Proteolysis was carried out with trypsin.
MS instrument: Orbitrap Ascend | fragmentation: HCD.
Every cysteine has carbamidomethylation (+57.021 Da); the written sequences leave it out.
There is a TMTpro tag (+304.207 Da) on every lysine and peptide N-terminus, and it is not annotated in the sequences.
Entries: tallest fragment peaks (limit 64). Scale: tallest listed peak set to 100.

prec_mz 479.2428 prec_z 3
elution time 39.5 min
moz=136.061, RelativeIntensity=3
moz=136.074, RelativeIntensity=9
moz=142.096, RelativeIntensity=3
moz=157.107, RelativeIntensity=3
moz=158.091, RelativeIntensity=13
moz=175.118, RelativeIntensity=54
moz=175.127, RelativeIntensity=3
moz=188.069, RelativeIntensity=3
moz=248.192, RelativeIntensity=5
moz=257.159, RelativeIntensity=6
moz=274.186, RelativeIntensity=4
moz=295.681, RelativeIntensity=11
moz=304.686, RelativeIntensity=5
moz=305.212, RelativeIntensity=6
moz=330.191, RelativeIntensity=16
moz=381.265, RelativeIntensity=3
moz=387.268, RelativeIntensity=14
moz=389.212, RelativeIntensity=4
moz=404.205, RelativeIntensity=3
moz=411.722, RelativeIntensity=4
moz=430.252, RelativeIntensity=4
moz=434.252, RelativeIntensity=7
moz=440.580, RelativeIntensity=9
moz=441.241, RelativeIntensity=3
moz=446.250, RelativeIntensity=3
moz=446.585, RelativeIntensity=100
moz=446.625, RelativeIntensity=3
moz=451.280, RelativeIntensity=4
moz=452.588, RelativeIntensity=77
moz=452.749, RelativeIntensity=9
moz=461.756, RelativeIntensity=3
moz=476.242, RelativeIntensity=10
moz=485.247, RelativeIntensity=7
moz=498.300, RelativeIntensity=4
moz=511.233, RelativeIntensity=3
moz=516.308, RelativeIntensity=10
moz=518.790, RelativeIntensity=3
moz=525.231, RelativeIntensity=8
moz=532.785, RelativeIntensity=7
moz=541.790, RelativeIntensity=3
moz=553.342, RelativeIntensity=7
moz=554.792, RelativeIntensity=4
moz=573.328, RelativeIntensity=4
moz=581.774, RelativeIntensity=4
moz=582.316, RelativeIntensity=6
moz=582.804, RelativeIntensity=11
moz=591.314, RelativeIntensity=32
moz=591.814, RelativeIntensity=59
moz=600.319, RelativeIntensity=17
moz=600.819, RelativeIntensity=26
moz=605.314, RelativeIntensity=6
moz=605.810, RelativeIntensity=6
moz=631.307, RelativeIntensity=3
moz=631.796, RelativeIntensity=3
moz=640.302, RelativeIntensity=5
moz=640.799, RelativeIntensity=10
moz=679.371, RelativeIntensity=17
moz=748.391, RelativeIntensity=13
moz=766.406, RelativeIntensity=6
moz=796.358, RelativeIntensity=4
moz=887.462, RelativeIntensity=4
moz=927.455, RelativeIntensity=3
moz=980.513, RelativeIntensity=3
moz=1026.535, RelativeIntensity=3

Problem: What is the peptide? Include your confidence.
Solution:
  ERS[+79.9663]YELVR (very high, 99%)

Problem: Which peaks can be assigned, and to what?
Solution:
136.074: imm(Y)
157.107: y1-H2O
158.091: y1-NH3
175.118: y1
257.159: y2-NH3
274.186: y2
295.681: b2++
305.212: whole tag
330.191: b3-H3PO4++
387.268: y3
411.722: b4-H3PO4++
434.252: b1
446.585: precursor-H3PO4+++
452.749: y7-H3PO4++
476.242: b5-H3PO4++
498.300: y4-H2O
516.308: y4
525.231: b5++
532.785: b6-H3PO4++
573.328: b2-NH3
581.774: b6++
582.316: b7-H3PO4++
631.307: b7++
679.371: y5
748.391: y6-H3PO4

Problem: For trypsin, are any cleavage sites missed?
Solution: 1, namely after R2.

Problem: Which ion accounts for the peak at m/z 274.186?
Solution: m/z 274.186 represents y2, namely the last 2 residues (VR), charge 1+.

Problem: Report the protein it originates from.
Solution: Lysine-specific demethylase 5B (KDM5B, Q9UGL1, Homo sapiens), residues 1454 to 1461.